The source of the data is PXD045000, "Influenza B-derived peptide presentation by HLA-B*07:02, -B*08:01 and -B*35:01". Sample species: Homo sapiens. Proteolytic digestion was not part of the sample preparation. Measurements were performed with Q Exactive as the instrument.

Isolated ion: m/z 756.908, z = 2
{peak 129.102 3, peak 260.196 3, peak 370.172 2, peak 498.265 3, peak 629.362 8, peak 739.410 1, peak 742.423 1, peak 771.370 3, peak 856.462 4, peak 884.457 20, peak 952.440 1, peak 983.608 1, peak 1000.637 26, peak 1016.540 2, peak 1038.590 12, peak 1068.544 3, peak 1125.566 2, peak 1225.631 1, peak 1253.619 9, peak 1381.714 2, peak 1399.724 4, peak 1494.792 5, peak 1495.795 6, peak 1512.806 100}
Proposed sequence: SPRGTGSGALPSGQKL
Chance of being right: 90%
Modifications: none
Calculated mass: 1511.8056 Da
Backbone bonds with an ion: 6 of 15
Source protein: Neugrin (NGRN, Q9NPE2)
Protein positions: 243-258
Taxon: Homo sapiens
Peak identities: 260.196 -> y2, 629.362 -> y6, 771.370 -> b9, 884.457 -> b10, 1068.544 -> b12, 1125.566 -> b13, 1253.619 -> b14, 1381.714 -> b15, 856.462 -> a10, 1225.631 -> a14, 1512.806 -> precursor, 370.172 -> int PSGQ, 498.265 -> int PSGQK